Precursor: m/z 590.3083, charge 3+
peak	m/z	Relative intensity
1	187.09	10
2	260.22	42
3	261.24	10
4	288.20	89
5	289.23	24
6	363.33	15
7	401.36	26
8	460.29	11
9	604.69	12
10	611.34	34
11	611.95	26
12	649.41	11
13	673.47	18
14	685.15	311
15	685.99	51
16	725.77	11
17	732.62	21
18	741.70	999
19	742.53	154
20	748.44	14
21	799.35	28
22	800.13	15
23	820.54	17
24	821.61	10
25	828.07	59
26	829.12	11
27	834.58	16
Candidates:
- TWLFADGSAFIYHIK - 99%
Modifications: none
Chemical formula: C87H121N19O21
Theoretical neutral mass: 1767.8984 Da
Error: +2.6 ppm
Bonds covered: 3 of 14
Order not shown by the fragments: T1-W2, A5-K15
Annotated peaks: 611.34 -> y11^2, 685.15 -> y12^2, 741.70 -> y13^2, 288.20 -> b2, 401.36 -> b3, 732.62 -> y13-H2O^2

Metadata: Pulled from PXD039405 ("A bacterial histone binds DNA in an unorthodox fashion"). Recorded for this sample: organism: Bdellovibrio bacteriovorus; material: cells; extract: sucrose gradient top fraction (soluble cytosolic proteins); method: LTQ Orbitrap Velos, CID, 120 min stepped gradient. The digestion used trypsin. The experiment used CID for fragmentation. Low-resolution MS/MS; allow 0.5 m/z on fragment masses.